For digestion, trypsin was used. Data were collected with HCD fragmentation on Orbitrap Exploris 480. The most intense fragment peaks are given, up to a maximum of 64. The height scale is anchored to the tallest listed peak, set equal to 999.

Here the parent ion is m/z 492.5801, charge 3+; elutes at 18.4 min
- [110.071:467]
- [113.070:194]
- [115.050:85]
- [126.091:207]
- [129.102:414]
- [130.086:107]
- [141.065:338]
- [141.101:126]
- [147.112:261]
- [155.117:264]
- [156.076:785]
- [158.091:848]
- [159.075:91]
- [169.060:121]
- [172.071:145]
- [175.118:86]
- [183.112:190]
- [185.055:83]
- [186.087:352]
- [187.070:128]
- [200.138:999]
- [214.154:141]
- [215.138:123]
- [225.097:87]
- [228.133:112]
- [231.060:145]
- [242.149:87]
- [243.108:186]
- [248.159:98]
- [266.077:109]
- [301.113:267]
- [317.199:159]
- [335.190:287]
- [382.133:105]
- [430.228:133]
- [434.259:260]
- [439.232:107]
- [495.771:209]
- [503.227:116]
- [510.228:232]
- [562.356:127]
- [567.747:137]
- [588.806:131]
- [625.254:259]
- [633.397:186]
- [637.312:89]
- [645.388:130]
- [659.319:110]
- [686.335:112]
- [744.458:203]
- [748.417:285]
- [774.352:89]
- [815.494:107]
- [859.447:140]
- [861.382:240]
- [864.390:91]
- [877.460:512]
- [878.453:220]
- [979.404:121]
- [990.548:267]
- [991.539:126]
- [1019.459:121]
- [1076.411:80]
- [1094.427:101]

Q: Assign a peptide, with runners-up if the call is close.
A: NANGEIEDAKVSTK (99%)

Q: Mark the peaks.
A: 147.112 [y1] | 248.159 [y2] | 335.190 [y3] | 434.259 [y4] | 562.356 [y5] | 633.397 [y6] | 317.199 [y6(2+)] | 748.417 [y7] | 877.460 [y8] | 439.232 [y8(2+)] | 990.548 [y9] | 495.771 [y9(2+)] | 588.806 [y11(2+)] | 186.087 [b2] | 129.102 [y1-H2O] | 130.086 [y1-NH3] | 859.447 [y8-H2O] | 430.228 [y8-H2O(2+)] | 637.312 [y12-NH3(2+)] | 169.060 [b2-NH3] | 158.091 [a2] | 243.108 [internal-ANG] | 301.113 [internal-NGE]

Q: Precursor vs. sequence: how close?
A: m/z calculated: 492.5827. Resulting error: -5.3 ppm.

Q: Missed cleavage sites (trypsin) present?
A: Missed cleavages: 1; C-terminal to K10.

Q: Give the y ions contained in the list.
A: y1, y2, y3, y4, y5, y6, y7, y8, y9 and y11.